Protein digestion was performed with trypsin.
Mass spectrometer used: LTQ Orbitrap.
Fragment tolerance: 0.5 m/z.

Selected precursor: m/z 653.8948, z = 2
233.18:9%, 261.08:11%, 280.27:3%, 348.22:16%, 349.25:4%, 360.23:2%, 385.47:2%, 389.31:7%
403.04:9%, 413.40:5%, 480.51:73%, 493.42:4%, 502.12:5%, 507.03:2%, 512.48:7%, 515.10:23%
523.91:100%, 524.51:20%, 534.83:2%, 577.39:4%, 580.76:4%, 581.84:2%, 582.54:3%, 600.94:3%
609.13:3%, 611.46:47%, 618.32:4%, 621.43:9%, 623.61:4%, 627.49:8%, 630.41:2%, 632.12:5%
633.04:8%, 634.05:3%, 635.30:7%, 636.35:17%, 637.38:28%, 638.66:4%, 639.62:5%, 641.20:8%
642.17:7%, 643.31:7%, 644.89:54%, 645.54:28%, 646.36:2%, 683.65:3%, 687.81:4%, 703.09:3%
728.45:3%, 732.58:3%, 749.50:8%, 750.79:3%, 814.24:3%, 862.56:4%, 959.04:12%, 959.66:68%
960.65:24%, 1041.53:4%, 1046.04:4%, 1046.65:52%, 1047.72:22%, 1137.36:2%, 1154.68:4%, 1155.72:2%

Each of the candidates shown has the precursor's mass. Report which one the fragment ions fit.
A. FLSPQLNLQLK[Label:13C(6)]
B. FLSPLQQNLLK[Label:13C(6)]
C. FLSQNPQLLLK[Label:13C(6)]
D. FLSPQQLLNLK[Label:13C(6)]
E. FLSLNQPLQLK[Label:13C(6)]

FLSPLQQNLLK[Label:13C(6)] (B).

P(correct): 99%
Peak annotations:
| m/z | ion |
|---|---|
| 493.42 | y4 |
| 621.43 | y5 +Q |
| 749.50 | y6 +Q |
| 862.56 | y7 +L |
| 959.66 | y8 +P |
| 480.51 | y8²⁺ |
| 1046.65 | y9 +S |
| 523.91 | y9²⁺ |
| 261.08 | b2 +FL |
| 348.22 | b3 +S |
| 1041.53 | b9 |
| 1154.68 | b10 +L |
| 233.18 | a2 |
| 644.89 | precursor-H2O²⁺ |
| 960.65 | y8 isotope |
| 1047.72 | y9 isotope |
| 1155.72 | b10 isotope |